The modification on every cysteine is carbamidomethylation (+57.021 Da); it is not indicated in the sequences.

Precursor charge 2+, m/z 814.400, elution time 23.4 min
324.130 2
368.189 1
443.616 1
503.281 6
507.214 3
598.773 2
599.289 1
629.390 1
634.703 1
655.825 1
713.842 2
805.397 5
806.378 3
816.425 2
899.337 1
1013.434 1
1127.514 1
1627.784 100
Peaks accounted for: 324.130 b3; 503.281 y5; 598.773 b11^2+; 805.397 parent-18^2+; 899.337 b8; 1627.784 parent
Interpretation: HGEHGDEHLIALDGK
Conf.: 0.90
Mods: none
Calculated monoisotopic mass: 1626.7750 Da
Bond coverage: 4 of 14
Species: Caulobacter vibrioides
Observed mass: 1626.785 Da
Residues the ladder does not order: H1-E3, H4-H8, L12-K15

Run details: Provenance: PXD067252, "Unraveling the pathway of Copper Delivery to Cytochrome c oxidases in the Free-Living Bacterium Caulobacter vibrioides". The sample analysed here came from Caulobacter vibrioides NA1000. Conditions of this sample: strain: NA1000; material: whole cells. Peptides were produced with trypsin as the protease. The data come from timsTOF Pro.